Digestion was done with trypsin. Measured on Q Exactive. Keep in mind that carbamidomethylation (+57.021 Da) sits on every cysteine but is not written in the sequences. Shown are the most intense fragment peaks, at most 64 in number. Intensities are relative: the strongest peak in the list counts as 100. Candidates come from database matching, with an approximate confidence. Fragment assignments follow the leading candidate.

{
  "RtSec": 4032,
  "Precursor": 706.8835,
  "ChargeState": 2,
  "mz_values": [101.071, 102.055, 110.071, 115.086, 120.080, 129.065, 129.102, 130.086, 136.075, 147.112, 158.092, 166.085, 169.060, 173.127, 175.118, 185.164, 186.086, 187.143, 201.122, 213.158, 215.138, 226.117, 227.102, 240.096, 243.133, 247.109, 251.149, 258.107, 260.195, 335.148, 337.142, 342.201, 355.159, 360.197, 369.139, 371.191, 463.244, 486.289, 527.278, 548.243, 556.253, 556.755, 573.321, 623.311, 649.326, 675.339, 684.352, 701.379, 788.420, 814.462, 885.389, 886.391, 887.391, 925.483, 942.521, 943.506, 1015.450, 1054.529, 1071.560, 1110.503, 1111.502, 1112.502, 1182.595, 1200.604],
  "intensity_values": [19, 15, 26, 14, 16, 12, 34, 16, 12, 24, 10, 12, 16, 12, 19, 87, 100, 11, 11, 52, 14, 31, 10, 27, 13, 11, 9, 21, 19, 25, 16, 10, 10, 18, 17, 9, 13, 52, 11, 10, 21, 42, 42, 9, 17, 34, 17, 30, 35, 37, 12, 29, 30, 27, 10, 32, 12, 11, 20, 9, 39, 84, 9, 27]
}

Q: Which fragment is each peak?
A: 101.07 [immonium Q]; 102.06 [immonium E]; 129.10 [y1-H2O+]; 130.09 [y1-NH3+]; 147.11 [y1+]; 185.16 [a2+]; 213.16 [b2+]; 260.20 [y2+]; 342.20 [b3+]; 371.19 [int. LEQ]; 486.29 [y4+]; 527.28 [y9-H2O++]; 573.32 [y5+]; 684.35 [y6-NH3+]; 701.38 [y6+]; 814.46 [y7+]; 943.51 [y8+]; 1054.53 [y9-NH3+]; 1071.56 [y9+]; 1182.60 [y10-H2O+]; 1200.60 [y10+]

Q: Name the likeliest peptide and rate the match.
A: VLEQEIQSPELK 0.99

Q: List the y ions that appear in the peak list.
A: y1, y2, y4, y5, y6, y7, y8, y9 and y10.

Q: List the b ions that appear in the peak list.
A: b2 and b3.

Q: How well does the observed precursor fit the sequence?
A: Calculation gives m/z 706.8852, hence an error of -2.4 ppm.

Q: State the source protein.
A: Protein S100-A5-like (s100w, A0A671WB74), residues 37 to 48.